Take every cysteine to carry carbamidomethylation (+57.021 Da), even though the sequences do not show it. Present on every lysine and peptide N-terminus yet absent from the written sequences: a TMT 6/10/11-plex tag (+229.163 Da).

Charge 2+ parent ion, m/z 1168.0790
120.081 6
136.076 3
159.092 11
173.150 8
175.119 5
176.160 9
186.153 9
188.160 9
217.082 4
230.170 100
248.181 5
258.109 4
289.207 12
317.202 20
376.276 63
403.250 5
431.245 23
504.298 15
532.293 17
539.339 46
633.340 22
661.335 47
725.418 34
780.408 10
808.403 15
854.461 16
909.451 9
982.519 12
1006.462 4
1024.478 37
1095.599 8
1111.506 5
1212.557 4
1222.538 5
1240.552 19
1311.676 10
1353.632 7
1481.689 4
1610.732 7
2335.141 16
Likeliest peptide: SNTEFTDSEIQEWYK
P(correct): 0.99
Elemental formula: C99[13C]8H157N21[15N]2O35; Theoretical neutral mass: 2334.1422 Da; Error: +0.6 ppm; Intensity explained: 93%; Backbone bonds with an ion: 14 of 14; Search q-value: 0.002; Measured neutral mass: 2334.143 Da
Labelled peaks: 230.170 -> tag ion | 376.276 -> y1+ | 661.335 -> b4+ | 539.339 -> y2+ | 1024.478 -> b7+ | 725.418 -> y3+ | 431.245 -> b2+ | 633.340 -> a4+ | 317.202 -> b1+ | 1240.552 -> b9+ | 532.293 -> b3+ | 2335.141 -> precursor+ | 854.461 -> y4+ | 808.403 -> b5+ | 504.298 -> a3+ | 982.519 -> y5+ | 289.207 -> a1+ | 159.092 -> imm. W | 1311.676 -> y8+ | 780.408 -> a5+ | 909.451 -> b6+ | 1095.599 -> y6+ | 1610.732 -> b12+ | 1353.632 -> b10+ | 120.081 -> imm. F | 403.250 -> a2+ | 1111.506 -> b8+ | 1222.538 -> b9-H2O+ | 1212.557 -> a9+ | 1006.462 -> b7-H2O+ | 217.082 -> internal TD | 258.109 -> internal QE | 1481.689 -> b11+ | 136.076 -> imm. Y

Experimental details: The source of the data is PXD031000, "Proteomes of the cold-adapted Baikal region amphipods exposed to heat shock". Sample details: organism: Eulimnogammarus cyaneus; material: whole body; mixed conditions: heat shock (24.6 °C, 24 h), control 6 °C before and after exposition, pooled reference. Proteins were subjected to digestion with trypsin. Data acquired on Q Exactive. Peaks come from MaxQuant's processed lists, in which most multiply charged fragments are given as 1+.